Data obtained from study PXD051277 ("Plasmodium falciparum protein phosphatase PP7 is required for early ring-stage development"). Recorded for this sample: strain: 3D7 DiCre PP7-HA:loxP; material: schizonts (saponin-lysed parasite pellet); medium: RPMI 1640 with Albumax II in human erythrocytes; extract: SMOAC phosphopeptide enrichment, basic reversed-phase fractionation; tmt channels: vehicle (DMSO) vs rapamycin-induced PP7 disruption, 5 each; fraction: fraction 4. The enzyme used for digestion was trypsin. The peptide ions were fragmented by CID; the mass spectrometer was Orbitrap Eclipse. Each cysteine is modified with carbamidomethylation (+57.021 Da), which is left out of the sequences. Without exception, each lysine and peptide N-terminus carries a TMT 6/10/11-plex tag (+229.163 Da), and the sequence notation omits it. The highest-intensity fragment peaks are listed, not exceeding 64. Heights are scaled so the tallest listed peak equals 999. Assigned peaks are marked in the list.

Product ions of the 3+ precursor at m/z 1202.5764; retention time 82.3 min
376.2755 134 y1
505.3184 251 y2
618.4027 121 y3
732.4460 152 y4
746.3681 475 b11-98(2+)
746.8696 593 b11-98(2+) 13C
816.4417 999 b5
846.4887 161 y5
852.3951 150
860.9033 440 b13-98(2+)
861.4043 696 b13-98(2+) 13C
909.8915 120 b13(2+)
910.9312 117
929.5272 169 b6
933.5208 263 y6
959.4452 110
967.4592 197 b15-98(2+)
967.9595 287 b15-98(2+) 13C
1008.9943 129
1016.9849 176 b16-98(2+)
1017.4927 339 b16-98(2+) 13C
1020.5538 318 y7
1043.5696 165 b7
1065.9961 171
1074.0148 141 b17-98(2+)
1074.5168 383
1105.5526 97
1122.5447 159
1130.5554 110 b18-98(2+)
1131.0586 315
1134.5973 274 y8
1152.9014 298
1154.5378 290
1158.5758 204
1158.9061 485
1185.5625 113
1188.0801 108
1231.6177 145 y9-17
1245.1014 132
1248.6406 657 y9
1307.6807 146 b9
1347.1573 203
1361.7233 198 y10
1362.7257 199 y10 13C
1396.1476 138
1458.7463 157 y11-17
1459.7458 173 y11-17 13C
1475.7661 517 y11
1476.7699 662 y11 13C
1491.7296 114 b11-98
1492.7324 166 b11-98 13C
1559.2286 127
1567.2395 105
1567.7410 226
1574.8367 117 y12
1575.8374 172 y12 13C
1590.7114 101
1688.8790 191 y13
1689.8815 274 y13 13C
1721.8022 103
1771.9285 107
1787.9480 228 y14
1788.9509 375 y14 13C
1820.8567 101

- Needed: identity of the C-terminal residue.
  K, that is, lysine.

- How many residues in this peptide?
  27 amino acid residues.

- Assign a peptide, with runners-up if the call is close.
  REVSDLNTYS(ph)DNDVNVNINNSSNNIEK, probability 95%; or REVSDLNT(ph)YSDNDVNVNINNSSNNIEK, probability 5%
Positional isomers that this scan does not fully resolve.

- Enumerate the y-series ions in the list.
  y1, y2, y3, y4, y5, y6, y7, y8, y9, y10, y11, y12, y13 and y14.

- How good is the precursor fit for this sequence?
  The calculated m/z equals 1202.5756; accordingly, the error equals +0.7 ppm.

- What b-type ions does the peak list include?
  b5, b6, b7, b9 and b13.

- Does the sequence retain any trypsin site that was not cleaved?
  The enzyme failed to cut after R1, giving a count of 1.